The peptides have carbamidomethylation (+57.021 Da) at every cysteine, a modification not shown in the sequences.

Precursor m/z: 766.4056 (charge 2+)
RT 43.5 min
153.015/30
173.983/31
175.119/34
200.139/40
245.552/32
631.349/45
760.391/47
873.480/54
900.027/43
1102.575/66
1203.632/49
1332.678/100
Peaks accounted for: 175.12 y1 +R, 631.35 y5, 760.39 y6 +E, 873.48 y7 +L, 1102.58 y10 +GTA, 1203.63 y11 +T, 1332.68 y12 +E, 200.14 b2 +AK
Sequence: AKETGTALELNTQR (prob. 0.99)
Modifications: none
Molecular formula: C63H110N20O24
Calculated monoisotopic mass: 1530.8002 Da
Protein: DNA-directed DNA polymerase (dpbF, O67416)
Location: 495-508
Species: Aquifex aeolicus
Precursor neutral mass: 1530.797 Da
Order not fixed by the main ion series: A1-K2, G5-A7, L10-Q13

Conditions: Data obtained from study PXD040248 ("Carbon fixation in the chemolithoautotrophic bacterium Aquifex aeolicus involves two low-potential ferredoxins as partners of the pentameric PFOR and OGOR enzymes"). The biological material was derived from Aquifex aeolicus. Sample details: strain: VF5; material: cells; medium: SME mineral medium with H2/CO2 and thiosulfate; time: late exponential phase; extract: soluble fraction. Digestion protease: trypsin. Acquired on Q Exactive with HCD.